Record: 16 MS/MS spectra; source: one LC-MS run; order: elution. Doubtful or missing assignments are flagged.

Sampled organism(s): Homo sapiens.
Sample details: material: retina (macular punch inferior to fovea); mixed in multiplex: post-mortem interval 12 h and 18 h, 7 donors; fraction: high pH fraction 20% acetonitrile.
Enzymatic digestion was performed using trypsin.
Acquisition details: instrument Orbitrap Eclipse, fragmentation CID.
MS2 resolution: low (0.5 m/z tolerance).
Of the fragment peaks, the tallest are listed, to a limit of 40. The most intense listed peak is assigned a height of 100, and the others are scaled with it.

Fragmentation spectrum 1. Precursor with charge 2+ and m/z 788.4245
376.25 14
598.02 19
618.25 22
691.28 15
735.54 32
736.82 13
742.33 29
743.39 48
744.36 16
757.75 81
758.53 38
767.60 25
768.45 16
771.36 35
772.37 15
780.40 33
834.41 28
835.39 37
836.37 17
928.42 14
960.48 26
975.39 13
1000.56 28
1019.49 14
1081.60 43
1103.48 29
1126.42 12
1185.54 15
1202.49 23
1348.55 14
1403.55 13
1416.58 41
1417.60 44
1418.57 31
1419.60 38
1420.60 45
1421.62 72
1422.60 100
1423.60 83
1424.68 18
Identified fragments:
| m/z | ion |
|---|---|
| 742.33 | y7 |
| 834.41 | b6 |
| 1202.49 | b10 |
| 1000.56 | b8-H2O |
| 1185.54 | b10-NH3 |
| 780.40 | precursor-NH3++ |
Proposed peptides:
1. [TMTpro]-SGSLGQPSPSAQR - 0.60

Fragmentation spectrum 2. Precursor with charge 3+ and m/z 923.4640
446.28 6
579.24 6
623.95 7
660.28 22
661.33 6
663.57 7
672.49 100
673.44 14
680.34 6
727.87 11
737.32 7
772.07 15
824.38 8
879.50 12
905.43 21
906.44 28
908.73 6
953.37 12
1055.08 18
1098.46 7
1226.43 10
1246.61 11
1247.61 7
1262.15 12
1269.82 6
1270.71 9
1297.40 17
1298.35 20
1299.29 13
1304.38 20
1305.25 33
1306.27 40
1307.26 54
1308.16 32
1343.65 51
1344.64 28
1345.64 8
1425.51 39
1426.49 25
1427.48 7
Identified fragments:
| m/z | ion |
|---|---|
| 660.28 | y6 |
| 1246.61 | y9 |
| 623.95 | y9++ |
| 1343.65 | y10 |
| 672.49 | y10++ |
| 772.07 | y12++ |
| 908.73 | y15++ |
| 579.24 | b2 |
| 680.34 | b3 |
| 737.32 | b4 |
| 824.38 | b5 |
| 953.37 | b6 |
| 1226.43 | b9 |
| 1297.40 | b10 |
| 1425.51 | b11 |
| 1055.08 | b15++ |
| 1262.15 | b19++ |
| 727.87 | y11-NH3++ or y11-H2O++ |
| 661.33 | y6 isotope |
| 1247.61 | y9 isotope |
| 1344.64 | y10 isotope |
| 1426.49 | b11 isotope |
Proposed peptides:
1. [TMTpro]-C[Carbamidomethyl]NTGSEGSEAQPPGK[TMTpro]PSTEAR - 0.99
Share of listed intensity explained: 56%
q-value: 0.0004
Taxon: Homo sapiens
Order not fixed by the main ion series: C1-N2, G7-E9, P13-K15, P16-E19, A20-R21

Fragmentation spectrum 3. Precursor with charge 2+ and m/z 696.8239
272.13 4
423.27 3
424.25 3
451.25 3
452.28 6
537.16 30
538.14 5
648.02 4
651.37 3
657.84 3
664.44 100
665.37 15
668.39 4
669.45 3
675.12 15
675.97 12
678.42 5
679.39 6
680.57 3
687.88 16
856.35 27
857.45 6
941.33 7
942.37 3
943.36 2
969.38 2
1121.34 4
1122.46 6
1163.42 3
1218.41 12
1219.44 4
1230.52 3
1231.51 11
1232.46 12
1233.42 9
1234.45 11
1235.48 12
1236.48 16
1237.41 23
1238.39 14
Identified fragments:
| m/z | ion |
|---|---|
| 537.16 | y4 |
| 941.33 | y8 |
| 452.28 | b1 |
| 856.35 | b5 |
| 1218.41 | b8 |
| 272.13 | y2-H2O |
| 687.88 | precursor-H2O++ |
| 538.14 | y4 isotope |
| 857.45 | b5 isotope |
| 942.37 | y8 isotope |
| 1219.44 | b8 isotope |
Proposed peptides:
1. [TMTpro]-FTTSDSC[Carbamidomethyl]DR - 0.99
Share of listed intensity explained: 28%
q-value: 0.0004
Taxon: Homo sapiens
Order not fixed by the main ion series: T2-D5, S6-D8

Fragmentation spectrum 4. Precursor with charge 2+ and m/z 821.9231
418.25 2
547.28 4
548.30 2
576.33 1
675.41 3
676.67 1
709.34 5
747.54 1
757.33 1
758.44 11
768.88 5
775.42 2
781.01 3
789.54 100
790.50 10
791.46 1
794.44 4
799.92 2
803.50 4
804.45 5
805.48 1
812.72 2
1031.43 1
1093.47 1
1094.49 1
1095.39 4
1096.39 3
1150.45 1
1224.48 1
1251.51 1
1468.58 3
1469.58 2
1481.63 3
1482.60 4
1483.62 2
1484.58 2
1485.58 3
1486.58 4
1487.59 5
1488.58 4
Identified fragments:
| m/z | ion |
|---|---|
| 547.28 | y11++ |
| 1468.58 | b13 |
| 758.44 | b6-NH3 |
| 1469.58 | b13 isotope |
Proposed peptides:
1. [TMTpro]-STGPGASLGTGYDR - 0.90
Share of listed intensity explained: 9%
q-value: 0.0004
Taxon: Homo sapiens
Order not fixed by the main ion series: S1-G3, P4-D13

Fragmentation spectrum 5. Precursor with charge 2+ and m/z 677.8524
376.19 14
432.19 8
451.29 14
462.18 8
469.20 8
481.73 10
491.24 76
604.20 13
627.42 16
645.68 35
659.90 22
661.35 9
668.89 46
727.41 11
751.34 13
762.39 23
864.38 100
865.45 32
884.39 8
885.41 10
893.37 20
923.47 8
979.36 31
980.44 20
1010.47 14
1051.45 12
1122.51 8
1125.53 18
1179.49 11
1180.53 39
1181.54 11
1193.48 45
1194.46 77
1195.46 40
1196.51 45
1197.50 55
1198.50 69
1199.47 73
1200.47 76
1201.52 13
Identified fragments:
| m/z | ion |
|---|---|
| 462.18 | y4 |
| 751.34 | y7 |
| 864.38 | y8 |
| 979.36 | y9 |
| 376.19 | b1 |
| 491.24 | b2 |
| 604.20 | b3 |
| 762.39 | b5 |
| 893.37 | b6 |
| 1051.45 | b8 |
| 1180.53 | b9 |
| 668.89 | precursor-H2O++ |
| 865.45 | y8 isotope |
| 1181.54 | b9 isotope |
Proposed peptides:
1. [TMTpro]-ADLSAMSAER - 0.99
Share of listed intensity explained: 38%
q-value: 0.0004
Taxon: Homo sapiens
Order not fixed by the main ion series: S4-A5, S7-A8

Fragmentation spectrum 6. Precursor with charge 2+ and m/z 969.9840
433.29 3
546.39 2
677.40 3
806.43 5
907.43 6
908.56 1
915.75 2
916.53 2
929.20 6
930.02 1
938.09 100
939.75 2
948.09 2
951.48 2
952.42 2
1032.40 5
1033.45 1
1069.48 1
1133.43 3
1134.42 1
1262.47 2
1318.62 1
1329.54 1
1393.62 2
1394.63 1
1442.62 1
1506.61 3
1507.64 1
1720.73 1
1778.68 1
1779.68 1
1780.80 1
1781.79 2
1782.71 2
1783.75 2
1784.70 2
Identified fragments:
| m/z | ion |
|---|---|
| 1032.40 | y9 |
| 1133.43 | y10 |
| 1262.47 | y11 |
| 1393.62 | y12 |
| 1506.61 | y13 |
| 433.29 | b1 |
| 546.39 | b2 |
| 677.40 | b3 |
| 806.43 | b4 |
| 907.43 | b5 |
| 1318.62 | b9 |
| 908.56 | b5 isotope |
| 1033.45 | y9 isotope |
| 1134.42 | y10 isotope |
| 1394.63 | y12 isotope |
| 1507.64 | y13 isotope |
Proposed peptides:
1. [TMTpro]-QLMETPANEM[Oxidation]TPTR - 0.90
Share of listed intensity explained: 23%
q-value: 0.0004
Taxon: Homo sapiens
Order not fixed by the main ion series: P6-E9, M10-R14

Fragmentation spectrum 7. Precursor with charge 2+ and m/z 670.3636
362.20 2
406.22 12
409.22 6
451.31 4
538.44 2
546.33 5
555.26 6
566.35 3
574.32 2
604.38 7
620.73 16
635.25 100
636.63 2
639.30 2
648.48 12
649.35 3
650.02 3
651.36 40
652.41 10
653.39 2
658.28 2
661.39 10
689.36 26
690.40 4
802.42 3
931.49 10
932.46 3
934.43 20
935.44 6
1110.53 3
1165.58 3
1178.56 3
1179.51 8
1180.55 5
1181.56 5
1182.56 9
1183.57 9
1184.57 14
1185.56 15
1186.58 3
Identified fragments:
| m/z | ion |
|---|---|
| 409.22 | y3 |
| 651.36 | y5 |
| 934.43 | y8 |
| 406.22 | b1 |
| 574.32 | b3 |
| 689.36 | b4 |
| 802.42 | b5 |
| 931.49 | b6 |
| 1165.58 | b8 |
| 546.33 | a3 |
| 652.41 | y5 isotope |
| 690.40 | b4 isotope |
| 932.46 | b6 isotope |
| 935.44 | y8 isotope |
Proposed peptides:
1. [TMTpro]-TPADLEFSR - 0.99
Share of listed intensity explained: 37%
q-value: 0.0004
Taxon: Homo sapiens
Order not fixed by the main ion series: P2-A3, F7-S8

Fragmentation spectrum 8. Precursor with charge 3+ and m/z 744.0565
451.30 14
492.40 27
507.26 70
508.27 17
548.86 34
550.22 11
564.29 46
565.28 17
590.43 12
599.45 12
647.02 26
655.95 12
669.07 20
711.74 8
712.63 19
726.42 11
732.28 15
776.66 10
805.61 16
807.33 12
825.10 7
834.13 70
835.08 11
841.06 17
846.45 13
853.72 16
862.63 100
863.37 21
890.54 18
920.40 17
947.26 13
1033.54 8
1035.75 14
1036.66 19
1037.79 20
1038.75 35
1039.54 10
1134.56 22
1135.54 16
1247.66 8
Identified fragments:
| m/z | ion |
|---|---|
| 564.29 | y4 |
| 807.33 | y6 |
| 920.40 | y7 |
| 1033.54 | y8 |
| 1134.56 | y9 |
| 1247.66 | y10 |
| 862.63 | y14++ |
| 507.26 | b2 |
| 846.45 | b5 |
| 492.40 | b6++ |
| 548.86 | b7++ |
| 599.45 | b8++ |
| 655.95 | b9++ |
| 712.63 | b10++ |
| 776.66 | b11++ |
| 834.13 | b12++ |
| 947.26 | b14++ |
| 590.43 | b8-H2O++ |
| 647.02 | b9-H2O++ |
| 825.10 | b12-H2O++ |
| 508.27 | b2 isotope |
| 565.28 | y4 isotope |
| 1135.54 | y9 isotope |
Proposed peptides:
1. [TMTpro]-SDPNQHLTIIQDPEYR - 0.99
Share of listed intensity explained: 68%
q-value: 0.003
Taxon: Homo sapiens
Order not fixed by the main ion series: S1-D2, P3-Q5, P13-E14, Y15-R16

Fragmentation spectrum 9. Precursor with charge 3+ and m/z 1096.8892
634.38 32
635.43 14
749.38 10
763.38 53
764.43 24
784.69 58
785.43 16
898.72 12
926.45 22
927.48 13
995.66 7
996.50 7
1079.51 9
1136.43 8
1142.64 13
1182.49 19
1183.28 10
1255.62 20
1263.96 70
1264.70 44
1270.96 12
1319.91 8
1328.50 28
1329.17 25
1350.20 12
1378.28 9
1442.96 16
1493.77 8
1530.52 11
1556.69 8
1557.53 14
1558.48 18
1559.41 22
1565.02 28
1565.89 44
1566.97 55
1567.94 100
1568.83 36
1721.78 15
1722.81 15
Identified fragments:
| m/z | ion |
|---|---|
| 634.38 | y6 |
| 749.38 | y7 |
| 1567.94 | y11 |
| 784.69 | y11++ |
| 898.72 | y13++ |
| 1182.49 | y18++ |
| 1263.96 | y19++ |
| 763.38 | b5 |
| 926.45 | b6 |
| 1136.43 | b8 |
| 1493.77 | b11 |
| 1721.78 | b13 |
| 1270.96 | b17++ |
| 1328.50 | b18++ |
| 1319.91 | b18-NH3++ |
| 635.43 | y6 isotope |
| 764.43 | b5 isotope |
| 927.48 | b6 isotope |
| 1568.83 | y11 isotope |
| 1722.81 | b13 isotope |
Proposed peptides:
1. [TMTpro]-TGQGDYPLNNELDK[TMTpro]EQEDVASTTR - 0.90
Share of listed intensity explained: 59%
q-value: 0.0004
Taxon: Homo sapiens
Order not fixed by the main ion series: T1-D5, P7-L8, N9-E11, L12-D13, K14-E17, V19-R24

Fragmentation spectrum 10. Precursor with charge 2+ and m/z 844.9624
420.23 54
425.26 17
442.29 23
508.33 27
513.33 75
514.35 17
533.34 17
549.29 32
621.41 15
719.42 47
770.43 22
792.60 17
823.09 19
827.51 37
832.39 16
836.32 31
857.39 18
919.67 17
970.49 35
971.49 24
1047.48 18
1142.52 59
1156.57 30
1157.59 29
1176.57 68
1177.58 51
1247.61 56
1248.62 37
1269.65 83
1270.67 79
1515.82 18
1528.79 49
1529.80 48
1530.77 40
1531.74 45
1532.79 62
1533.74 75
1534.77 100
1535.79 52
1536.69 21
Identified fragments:
| m/z | ion |
|---|---|
| 442.29 | y4 |
| 513.33 | y5 |
| 770.43 | y7 |
| 857.39 | y8 |
| 970.49 | y9 |
| 1156.57 | y11 |
| 1269.65 | y12 |
| 420.23 | b1 |
| 533.34 | b2 |
| 719.42 | b4 |
| 832.39 | b5 |
| 919.67 | b6 |
| 1047.48 | b7 |
| 1176.57 | b8 |
| 1247.61 | b9 |
| 425.26 | y4-NH3 |
| 836.32 | precursor-H2O++ |
| 514.35 | y5 isotope |
| 971.49 | y9 isotope |
| 1177.58 | b8 isotope |
| 1248.62 | b9 isotope |
| 1270.67 | y12 isotope |
Proposed peptides:
1. [TMTpro]-DLGELSQEAPGLR - 0.99
Share of listed intensity explained: 53%
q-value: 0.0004
Taxon: Homo sapiens
Order not fixed by the main ion series: G3-E4, P10-R13

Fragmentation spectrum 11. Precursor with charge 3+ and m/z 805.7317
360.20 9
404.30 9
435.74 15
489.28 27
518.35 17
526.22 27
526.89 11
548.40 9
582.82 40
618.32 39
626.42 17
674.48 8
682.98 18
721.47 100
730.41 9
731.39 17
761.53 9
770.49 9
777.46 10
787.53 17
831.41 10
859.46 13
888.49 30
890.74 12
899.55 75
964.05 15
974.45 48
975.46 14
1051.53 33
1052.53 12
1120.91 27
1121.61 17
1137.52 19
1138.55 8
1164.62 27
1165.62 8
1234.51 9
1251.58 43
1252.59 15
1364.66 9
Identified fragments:
| m/z | ion |
|---|---|
| 360.20 | y3 |
| 489.28 | y4 |
| 618.32 | y5 |
| 731.39 | y6 |
| 859.46 | y7 |
| 974.45 | y8 |
| 1137.52 | y9 |
| 1251.58 | y10 |
| 626.42 | y10++ |
| 1364.66 | y11 |
| 682.98 | y11++ |
| 404.30 | b1 |
| 518.35 | b2 |
| 730.41 | b4 |
| 831.41 | b5 |
| 888.49 | b6 |
| 1051.53 | b7 |
| 1164.62 | b8 |
| 582.82 | b8++ |
| 721.47 | b10++ |
| 899.55 | b13++ |
| 964.05 | b14++ |
| 1120.91 | b17++ |
| 1234.51 | y10-NH3 |
| 975.46 | y8 isotope |
| 1052.53 | b7 isotope |
| 1138.55 | y9 isotope |
| 1165.62 | b8 isotope |
| 1252.59 | y10 isotope |
Proposed peptides:
1. [TMTpro]-VNPDTGYINYDQLEENAR - 0.99
Share of listed intensity explained: 83%
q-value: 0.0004
Taxon: Homo sapiens
Order not fixed by the main ion series: P3-D4, N16-A17

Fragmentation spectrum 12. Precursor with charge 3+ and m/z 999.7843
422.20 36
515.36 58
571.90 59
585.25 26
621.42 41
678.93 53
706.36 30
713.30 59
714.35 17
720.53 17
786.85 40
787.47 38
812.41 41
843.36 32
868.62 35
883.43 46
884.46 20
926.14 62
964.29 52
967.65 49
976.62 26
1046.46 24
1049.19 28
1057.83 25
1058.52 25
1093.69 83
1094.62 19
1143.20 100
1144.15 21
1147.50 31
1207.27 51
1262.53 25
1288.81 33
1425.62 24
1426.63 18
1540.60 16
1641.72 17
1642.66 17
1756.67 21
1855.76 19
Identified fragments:
| m/z | ion |
|---|---|
| 422.20 | y3 |
| 585.25 | y4 |
| 713.30 | y5 |
| 812.41 | y6 |
| 883.43 | y7 |
| 1046.46 | y8 |
| 1147.50 | y9 |
| 1262.53 | y10 |
| 1425.62 | y11 |
| 1540.60 | y12 |
| 1641.72 | y13 |
| 1756.67 | y14 |
| 1855.76 | y15 |
| 706.36 | b4 |
| 843.36 | b5 |
| 515.36 | b6++ |
| 571.90 | b7++ |
| 621.42 | b8++ |
| 678.93 | b9++ |
| 786.85 | b11++ |
| 868.62 | b12++ |
| 926.14 | b13++ |
| 976.62 | b14++ |
| 1057.83 | b15++ |
| 1093.69 | b16++ |
| 1143.20 | b17++ |
| 1207.27 | b18++ |
| 1288.81 | b19++ |
| 720.53 | b10-H2O++ |
| 967.65 | b14-H2O++ |
| 1049.19 | b15-H2O++ |
| 714.35 | y5 isotope |
| 884.46 | y7 isotope |
| 1426.63 | y11 isotope |
| 1642.66 | y13 isotope |
Proposed peptides:
1. [TMTpro]-GNDDHWIVDTDYDTYAVQYSC[Carbamidomethyl]R - 0.99
Share of listed intensity explained: 89%
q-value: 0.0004
Taxon: Homo sapiens
Order not fixed by the main ion series: G1-D4, S20-R22

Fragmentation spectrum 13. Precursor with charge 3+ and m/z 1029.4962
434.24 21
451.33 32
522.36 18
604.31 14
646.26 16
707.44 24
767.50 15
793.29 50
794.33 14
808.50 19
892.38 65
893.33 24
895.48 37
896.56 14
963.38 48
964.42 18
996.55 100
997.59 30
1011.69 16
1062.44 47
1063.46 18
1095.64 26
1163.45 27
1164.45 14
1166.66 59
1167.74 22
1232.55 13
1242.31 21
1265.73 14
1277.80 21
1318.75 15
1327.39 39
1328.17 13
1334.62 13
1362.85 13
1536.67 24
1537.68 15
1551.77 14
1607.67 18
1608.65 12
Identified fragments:
| m/z | ion |
|---|---|
| 434.24 | y4 |
| 604.31 | y6 |
| 1334.62 | y13 |
| 1551.77 | b14 |
| 1242.31 | b23++ |
| 1327.39 | b25++ |
| 1362.85 | b26++ |
| 1163.45 | y11-NH3 |
| 767.50 | b14-H2O++ |
| 1277.80 | b24++ or y12 |
| 1164.45 | y11-NH3 isotope |
Proposed peptides:
1. [TMTpro]-GAGAASSTDSLDTLSNGPEGC[Carbamidomethyl]MVAVATSR - 0.90
Share of listed intensity explained: 20%
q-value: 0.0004
Taxon: Homo sapiens
Order not fixed by the main ion series: G1-L14, S15-N16, G17-V23, A24-V25, T27-R29

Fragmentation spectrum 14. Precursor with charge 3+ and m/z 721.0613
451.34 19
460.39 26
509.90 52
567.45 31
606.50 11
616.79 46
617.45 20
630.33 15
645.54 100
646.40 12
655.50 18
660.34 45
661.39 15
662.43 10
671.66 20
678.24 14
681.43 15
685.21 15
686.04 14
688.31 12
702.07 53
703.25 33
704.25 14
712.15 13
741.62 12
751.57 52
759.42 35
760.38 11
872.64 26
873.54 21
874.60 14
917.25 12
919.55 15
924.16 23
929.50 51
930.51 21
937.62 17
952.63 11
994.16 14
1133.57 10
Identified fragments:
| m/z | ion |
|---|---|
| 660.34 | y5 |
| 759.42 | y6 |
| 929.50 | y8 |
| 919.55 | b6 |
| 509.90 | b7++ |
| 1133.57 | b8 |
| 567.45 | b8++ |
| 616.79 | b9++ |
| 645.54 | b10++ |
| 702.07 | b11++ |
| 751.57 | b12++ |
| 937.62 | b15++ |
| 994.16 | b16++ |
| 872.64 | y16++ or y7 |
| 661.39 | y5 isotope |
| 760.38 | y6 isotope |
| 930.51 | y8 isotope |
Proposed peptides:
1. [TMTpro]-LSVDEAVDVGLVNEELR - 0.90
Share of listed intensity explained: 61%
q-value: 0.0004
Taxon: Homo sapiens
Order not fixed by the main ion series: L1-A6, N13-E15

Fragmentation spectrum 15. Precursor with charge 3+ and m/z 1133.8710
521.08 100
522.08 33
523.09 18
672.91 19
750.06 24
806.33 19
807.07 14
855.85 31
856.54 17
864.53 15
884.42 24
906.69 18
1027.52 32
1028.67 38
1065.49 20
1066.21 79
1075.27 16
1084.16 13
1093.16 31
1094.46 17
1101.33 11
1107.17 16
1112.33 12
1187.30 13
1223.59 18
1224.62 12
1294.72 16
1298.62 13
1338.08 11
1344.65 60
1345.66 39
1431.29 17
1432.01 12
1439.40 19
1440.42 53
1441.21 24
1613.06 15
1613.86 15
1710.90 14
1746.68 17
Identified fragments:
| m/z | ion |
|---|---|
| 864.53 | y8 |
| 1027.52 | y9 |
| 1344.65 | y12 |
| 672.91 | y12++ |
| 884.42 | b5 |
| 1094.46 | b7 |
| 1223.59 | b8 |
| 1294.72 | b9 |
| 750.06 | b11++ |
| 1710.90 | b13 |
| 855.85 | b13++ |
| 906.69 | b14++ |
| 1028.67 | b16++ |
| 1187.30 | b19++ |
| 1613.06 | b27++ |
| 1224.62 | b8 isotope |
| 1345.66 | y12 isotope |
Proposed peptides:
1. [TMTpro]-TFSDEPLEAGM[Oxidation]IVTDEPGYYEDGAFGIR - 0.90
Share of listed intensity explained: 41%
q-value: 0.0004
Taxon: Homo sapiens
Order not fixed by the main ion series: T1-E5, P6-L7, G10-M11, I12-V13, D15-E16, P17-Y19, E21-I27

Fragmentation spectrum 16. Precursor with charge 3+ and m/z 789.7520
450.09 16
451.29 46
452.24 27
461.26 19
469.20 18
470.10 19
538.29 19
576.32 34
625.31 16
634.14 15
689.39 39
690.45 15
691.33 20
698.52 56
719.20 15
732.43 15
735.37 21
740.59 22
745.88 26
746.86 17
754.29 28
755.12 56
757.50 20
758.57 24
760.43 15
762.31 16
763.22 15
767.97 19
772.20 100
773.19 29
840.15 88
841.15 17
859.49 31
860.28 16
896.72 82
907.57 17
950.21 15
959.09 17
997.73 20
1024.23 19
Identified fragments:
| m/z | ion |
|---|---|
| 461.26 | y4 |
| 576.32 | y5 |
| 859.49 | y8 |
| 760.43 | b5 |
| 907.57 | b6 |
| 634.14 | b9++ |
| 698.52 | b10++ |
| 755.12 | b11++ |
| 896.72 | b14++ |
| 997.73 | b16++ |
| 745.88 | b11-H2O++ |
| 1024.23 | b17-H2O++ |
| 732.43 | a5 |
| 689.39 | y6 or b4 |
| 840.15 | b13++ or y15++ |
Proposed peptides:
1. [TMTpro]-DVAVAFTEEELGLLDSAQR - 0.90
Share of listed intensity explained: 47%
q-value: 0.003
Taxon: Homo sapiens
Order not fixed by the main ion series: D1-A5, T7-E9, G12-L14, A17-R19